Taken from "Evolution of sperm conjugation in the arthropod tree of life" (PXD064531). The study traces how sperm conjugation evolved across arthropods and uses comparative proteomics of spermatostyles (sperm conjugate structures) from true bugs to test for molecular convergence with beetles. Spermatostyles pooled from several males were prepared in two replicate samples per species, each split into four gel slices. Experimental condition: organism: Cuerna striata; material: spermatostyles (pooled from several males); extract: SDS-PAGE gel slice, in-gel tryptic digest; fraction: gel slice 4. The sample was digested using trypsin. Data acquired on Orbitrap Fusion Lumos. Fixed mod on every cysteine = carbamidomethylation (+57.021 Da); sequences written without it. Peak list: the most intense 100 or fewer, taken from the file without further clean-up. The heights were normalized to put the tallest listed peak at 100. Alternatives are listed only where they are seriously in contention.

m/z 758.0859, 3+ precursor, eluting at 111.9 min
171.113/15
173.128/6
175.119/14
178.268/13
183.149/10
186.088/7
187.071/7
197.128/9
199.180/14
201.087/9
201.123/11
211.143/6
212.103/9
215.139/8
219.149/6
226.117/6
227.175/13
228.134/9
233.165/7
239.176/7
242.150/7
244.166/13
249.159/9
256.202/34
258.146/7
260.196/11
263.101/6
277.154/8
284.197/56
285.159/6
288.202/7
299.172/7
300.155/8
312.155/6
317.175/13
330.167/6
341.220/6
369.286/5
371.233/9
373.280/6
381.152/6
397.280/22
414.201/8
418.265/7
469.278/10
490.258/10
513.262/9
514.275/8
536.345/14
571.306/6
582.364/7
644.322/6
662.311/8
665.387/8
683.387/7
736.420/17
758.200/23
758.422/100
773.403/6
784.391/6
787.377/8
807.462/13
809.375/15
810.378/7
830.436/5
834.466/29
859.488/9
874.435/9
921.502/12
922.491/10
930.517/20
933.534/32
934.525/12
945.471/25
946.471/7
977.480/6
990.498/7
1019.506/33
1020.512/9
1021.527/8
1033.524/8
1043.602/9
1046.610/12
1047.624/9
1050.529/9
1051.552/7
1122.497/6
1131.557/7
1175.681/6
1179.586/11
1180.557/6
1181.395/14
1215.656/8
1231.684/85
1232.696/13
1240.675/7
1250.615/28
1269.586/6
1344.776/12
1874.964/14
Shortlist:
#1 GIILIGEIGGVAEENAAEYLLK	almost certain
Modifications: none
Calculated monoisotopic mass: 2271.2362 Da
Precursor error: -0.2 ppm
Cleavages seen: 12 of 21
Annotation:
- b2, 171.113
- IGG internal, 228.134
- a3, 256.202
- y2, 260.196
- b3, 284.197
- IGE internal, 300.155
- a4, 369.286
- y3, 373.280
- b4, 397.280
- y4, 536.345
- y5, 665.387
- y6, 736.420
- y7, 807.462
- y8, 921.502
- y9-NH3, 1033.524
- y10, 1179.586
- y11, 1250.615